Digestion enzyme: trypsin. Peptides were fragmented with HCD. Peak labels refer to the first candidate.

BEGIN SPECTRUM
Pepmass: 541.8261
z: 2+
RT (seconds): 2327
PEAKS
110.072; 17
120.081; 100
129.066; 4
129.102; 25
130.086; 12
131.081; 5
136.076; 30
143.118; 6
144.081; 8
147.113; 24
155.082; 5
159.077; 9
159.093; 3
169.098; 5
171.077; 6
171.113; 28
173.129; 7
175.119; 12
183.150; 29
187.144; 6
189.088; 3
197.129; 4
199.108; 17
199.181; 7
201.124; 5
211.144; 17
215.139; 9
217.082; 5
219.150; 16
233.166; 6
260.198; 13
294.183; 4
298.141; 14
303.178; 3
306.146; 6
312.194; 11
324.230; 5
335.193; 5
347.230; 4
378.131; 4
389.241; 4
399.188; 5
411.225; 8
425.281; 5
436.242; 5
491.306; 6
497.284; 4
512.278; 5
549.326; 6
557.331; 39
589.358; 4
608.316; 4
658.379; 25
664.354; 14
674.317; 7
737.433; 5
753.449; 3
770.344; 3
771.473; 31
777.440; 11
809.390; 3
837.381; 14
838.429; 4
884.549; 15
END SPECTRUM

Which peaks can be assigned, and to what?
y_1 = 147.113 | y_2 = 260.198 | y_3 = 389.241 | y_5 = 557.331 | y_6 = 658.379 | y_7 = 771.473 | y_8 = 884.549 | y_9^2 = 491.306 | b_2 = 199.108 | b_3 = 312.194 | b_4 = 425.281 | y_1-H2O = 129.102 | y_1-NH3 = 130.086 | y_7-H2O = 753.449 | b_3-H2O = 294.183 | a_2 = 171.113 | int. PAE = 298.141 | int. PIL = 324.230 | int. TPAE = 399.188 | int. PAEL = 411.225

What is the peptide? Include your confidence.
TPILTPAELK
Confidence in the match: 99%

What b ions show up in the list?
b2, b3 and b4.

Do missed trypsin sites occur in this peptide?
No missed sites.

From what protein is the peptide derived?
Isocitrate lyase (CAMPLR22A2D_LOCUS2816, A0A9R1EUJ8), residues 287 to 296 (other genes whose proteins hold it: 4).

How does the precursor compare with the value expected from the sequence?
The computed m/z is 541.8264; the error is therefore -0.6 ppm.